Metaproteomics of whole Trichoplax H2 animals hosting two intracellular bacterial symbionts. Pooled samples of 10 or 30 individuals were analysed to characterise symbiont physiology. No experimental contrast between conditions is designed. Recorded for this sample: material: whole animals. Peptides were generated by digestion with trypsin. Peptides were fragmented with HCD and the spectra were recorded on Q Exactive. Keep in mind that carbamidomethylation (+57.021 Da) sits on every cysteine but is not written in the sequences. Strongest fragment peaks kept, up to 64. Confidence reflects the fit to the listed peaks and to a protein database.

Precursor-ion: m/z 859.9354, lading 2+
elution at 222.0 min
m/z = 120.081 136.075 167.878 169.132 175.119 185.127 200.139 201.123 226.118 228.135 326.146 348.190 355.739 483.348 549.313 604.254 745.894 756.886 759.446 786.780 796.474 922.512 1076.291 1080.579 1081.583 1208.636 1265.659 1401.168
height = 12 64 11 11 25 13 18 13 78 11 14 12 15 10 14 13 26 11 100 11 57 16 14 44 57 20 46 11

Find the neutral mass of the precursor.
It comes to 1717.856 Da, via (m/z − 1.00728) × 2.

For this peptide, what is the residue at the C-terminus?
Arginine (R)

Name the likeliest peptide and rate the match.
NGGPQGQGTYPIFNLR [firm]

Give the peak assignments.
* 120.08 = immonium F
* 136.08 = immonium Y
* 175.12 = y1
* 200.14 = int. NL-CO
* 226.12 = int. PQ
* 228.14 = int. NL
* 326.15 = b4
* 549.31 = y4
* 745.89 = y13++
* 759.45 = y6
* 922.51 = y7
* 1080.58 = y9
* 1081.58 = y9 M+1
* 1208.64 = y10
* 1265.66 = y11

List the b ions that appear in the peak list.
b4.

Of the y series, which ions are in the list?
y1, y4, y6, y7, y9, y10, y11 and y13.